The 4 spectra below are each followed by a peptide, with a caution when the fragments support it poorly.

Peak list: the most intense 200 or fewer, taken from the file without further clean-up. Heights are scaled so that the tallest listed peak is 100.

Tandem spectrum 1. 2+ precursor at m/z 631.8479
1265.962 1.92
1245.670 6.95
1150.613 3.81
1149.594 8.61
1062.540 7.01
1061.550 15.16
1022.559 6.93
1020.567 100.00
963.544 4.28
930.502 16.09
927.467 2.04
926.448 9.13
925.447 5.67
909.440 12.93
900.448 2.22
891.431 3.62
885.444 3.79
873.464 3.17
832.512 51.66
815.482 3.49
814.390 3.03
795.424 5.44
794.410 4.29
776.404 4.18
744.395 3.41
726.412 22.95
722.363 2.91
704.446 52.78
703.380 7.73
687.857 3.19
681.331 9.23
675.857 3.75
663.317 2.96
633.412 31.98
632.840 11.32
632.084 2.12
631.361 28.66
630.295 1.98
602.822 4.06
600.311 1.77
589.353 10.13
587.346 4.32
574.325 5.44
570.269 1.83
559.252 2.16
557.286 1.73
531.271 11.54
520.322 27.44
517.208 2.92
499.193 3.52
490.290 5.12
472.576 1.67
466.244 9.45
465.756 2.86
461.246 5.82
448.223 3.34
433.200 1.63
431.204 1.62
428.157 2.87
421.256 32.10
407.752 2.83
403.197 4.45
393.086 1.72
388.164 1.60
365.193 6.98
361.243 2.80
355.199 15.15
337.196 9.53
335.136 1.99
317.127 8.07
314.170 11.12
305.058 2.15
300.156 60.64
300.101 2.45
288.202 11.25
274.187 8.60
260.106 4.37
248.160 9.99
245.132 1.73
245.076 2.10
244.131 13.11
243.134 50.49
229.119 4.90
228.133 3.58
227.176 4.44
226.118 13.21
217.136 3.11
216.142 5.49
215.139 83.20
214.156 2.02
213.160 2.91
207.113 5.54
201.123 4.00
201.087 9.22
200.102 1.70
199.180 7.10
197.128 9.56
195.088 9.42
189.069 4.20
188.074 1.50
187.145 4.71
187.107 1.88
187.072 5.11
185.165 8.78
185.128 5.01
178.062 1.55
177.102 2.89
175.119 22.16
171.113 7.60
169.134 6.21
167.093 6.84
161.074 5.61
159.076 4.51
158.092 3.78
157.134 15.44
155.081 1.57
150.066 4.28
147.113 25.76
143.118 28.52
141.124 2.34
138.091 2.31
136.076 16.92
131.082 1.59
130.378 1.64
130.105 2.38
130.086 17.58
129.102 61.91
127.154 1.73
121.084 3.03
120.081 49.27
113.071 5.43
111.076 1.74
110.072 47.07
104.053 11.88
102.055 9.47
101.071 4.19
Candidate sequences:
1. LEGMQALVFVR [secure]
Peaks accounted for: Q immonium 101.071 | E immonium 102.055 | M immonium 104.053 | F immonium 120.081 | F immonium isotope 121.084 | int AL-CO 157.134 | y(1)-NH3 158.092 | int EG-CO 159.076 | int GM-CO 161.074 | y(1) 175.119 | int AL 185.128 | int LV-CO 185.165 | int EG 187.072 | int EG isotope 188.074 | int GM 189.069 | int QA 200.102 | int LV 213.160 | a(2) 215.139 | a(2) isotope 216.142 | b(2) 243.134 | int MQ 260.106 | y(2) 274.187 | b(3) 300.156 | int GMQ 317.127 | int GMQA 388.164 | y(3) 421.256 | y(4) 520.322 | b(5) 559.252 | y(6) 704.446 | y(7)-NH3 815.482 | y(7) 832.512 | y(8) 963.544 | y(9) 1020.567

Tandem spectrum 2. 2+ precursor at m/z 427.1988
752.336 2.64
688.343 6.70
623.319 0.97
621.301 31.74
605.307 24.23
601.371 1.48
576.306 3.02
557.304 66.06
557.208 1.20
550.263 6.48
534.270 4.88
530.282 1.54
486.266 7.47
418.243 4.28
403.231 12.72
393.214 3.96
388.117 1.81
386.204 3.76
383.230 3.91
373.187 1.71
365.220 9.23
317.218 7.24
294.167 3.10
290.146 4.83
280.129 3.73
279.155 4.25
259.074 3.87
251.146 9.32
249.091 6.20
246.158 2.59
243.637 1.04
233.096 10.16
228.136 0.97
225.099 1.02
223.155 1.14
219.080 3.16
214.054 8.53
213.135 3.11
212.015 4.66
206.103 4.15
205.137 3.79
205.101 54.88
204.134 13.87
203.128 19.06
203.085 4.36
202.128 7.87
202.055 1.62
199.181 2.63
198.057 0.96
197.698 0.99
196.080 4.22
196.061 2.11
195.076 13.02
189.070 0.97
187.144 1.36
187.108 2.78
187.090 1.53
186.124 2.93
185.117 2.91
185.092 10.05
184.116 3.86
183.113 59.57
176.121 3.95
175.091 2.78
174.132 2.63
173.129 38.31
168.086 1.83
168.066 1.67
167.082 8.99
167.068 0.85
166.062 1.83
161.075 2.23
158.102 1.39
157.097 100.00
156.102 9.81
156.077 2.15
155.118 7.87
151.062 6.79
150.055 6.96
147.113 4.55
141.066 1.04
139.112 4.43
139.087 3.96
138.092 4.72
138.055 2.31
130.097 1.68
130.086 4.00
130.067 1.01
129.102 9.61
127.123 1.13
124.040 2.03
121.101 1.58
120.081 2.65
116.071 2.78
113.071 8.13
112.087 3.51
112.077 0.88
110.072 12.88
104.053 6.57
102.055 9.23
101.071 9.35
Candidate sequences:
1. TMAM[Oxidation]LDR [favoured]
2. TM[Oxidation]AMLDR [outside chance]
Positional isomers that this scan does not fully resolve.
Peaks accounted for under the best match: M immonium 104.053 | R-NH3 immonium 112.087 | a(2) 205.101 | a(2) isotope 206.103 | b(2) 233.096 | y(2) 290.146 | y(3)-NH3 386.204 | y(3) 403.231 | y(4)-CH4SO 486.266 | y(4) 550.263 | y(5)-CH4SO 557.304 | y(5) 621.301 | y(6)-CH4SO 688.343 | y(6) 752.336

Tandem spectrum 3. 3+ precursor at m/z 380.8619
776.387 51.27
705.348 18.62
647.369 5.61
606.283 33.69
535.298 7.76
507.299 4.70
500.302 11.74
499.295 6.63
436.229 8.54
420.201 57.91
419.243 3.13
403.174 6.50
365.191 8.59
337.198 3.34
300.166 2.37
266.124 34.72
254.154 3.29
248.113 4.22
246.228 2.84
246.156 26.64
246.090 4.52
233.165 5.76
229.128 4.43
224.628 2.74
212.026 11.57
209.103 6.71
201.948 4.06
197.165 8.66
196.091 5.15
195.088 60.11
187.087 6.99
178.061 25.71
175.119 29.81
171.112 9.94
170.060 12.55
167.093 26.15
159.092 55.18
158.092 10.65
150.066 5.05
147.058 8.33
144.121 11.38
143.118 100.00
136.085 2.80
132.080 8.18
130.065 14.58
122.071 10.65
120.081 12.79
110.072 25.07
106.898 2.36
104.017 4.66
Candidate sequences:
1. GLGHAVWC[+71.0371]AR [probable]
Peaks accounted for: H immonium 110.072 | a(2) 143.118 | a(2) isotope 144.121 | y(1)-NH3 158.092 | W immonium 159.092 | int GH-CO 167.093 | b(2) 171.112 | y(1) 175.119 | int GH 195.088 | int GH isotope 196.091 | int HA 209.103 | y(2)-NH3 229.128 | int C[+71.0371]A 246.090 | y(2) 246.156 | int GHA 266.124 | a(4) 337.198 | b(4) 365.191 | y(3)-NH3 403.174 | y(3) 420.201 | b(5) 436.229 | a(6) 507.299 | b(6) 535.298 | y(4) 606.283 | y(5) 705.348 | y(6) 776.387

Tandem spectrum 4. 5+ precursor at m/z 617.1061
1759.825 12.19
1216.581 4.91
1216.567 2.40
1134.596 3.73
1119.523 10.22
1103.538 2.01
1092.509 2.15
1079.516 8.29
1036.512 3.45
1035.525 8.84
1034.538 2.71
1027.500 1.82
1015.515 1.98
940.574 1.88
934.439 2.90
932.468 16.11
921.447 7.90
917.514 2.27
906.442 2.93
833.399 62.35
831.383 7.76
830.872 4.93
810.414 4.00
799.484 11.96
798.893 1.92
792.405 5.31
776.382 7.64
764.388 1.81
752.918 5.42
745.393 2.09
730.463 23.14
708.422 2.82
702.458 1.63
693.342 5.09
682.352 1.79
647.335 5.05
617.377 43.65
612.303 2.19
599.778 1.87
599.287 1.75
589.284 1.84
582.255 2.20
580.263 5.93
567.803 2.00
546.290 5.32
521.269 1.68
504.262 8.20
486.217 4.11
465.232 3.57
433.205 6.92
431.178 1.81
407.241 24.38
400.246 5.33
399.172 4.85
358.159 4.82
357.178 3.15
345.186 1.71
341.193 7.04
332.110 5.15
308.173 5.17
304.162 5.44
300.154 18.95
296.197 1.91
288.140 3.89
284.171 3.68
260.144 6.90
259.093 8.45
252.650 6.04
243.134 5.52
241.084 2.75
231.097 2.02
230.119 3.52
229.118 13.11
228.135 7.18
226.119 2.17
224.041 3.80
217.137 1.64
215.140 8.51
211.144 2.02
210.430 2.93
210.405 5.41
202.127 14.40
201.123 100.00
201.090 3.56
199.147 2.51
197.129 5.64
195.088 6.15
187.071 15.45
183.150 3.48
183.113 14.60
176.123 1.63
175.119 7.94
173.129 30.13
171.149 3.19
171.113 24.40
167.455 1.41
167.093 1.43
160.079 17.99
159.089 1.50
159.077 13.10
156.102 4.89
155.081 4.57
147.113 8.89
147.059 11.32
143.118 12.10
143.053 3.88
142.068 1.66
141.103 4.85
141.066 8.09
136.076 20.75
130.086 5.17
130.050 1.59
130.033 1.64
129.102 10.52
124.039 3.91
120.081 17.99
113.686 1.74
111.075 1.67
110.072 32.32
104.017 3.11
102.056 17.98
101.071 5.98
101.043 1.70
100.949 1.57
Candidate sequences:
1. LGELC[+71.0371]LEHGVTVVSDEIHSDLM[+15.9949]LYGHK [probable]
Peaks accounted for: E immonium 102.056 | H immonium 110.072 | H immonium isotope 111.075 | y(1)-H2O 129.102 | y(1)-NH3 130.086 | Y immonium 136.076 | a(2) 143.118 | y(1) 147.113 | b(2) 171.113 | y(2) 284.171 | b(3) 300.154 | int SDE 332.110 | y(3) 341.193 | int DEI 358.159 | int VSDE 431.178 | y(4) 504.262 | y(10)-H2O 2+ 599.778 | b(11) 2+ 612.303 | b(6)-H2O 682.352 | y(6) 764.388 | y(14) 2+ 830.872 | y(16)-NH3 2+ 921.447 | y(9)-CH4SO 1015.515 | b(19)-H2O 2+ 1036.512 | y(9) 1079.516 | y(10) 1216.581 | y(15) 1759.825

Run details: Derived from Bacillus subtilis subsp. subtilis str. 168. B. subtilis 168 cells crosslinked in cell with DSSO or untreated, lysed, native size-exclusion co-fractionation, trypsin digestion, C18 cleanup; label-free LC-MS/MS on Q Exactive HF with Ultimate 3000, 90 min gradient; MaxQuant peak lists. Digestion protease: trypsin.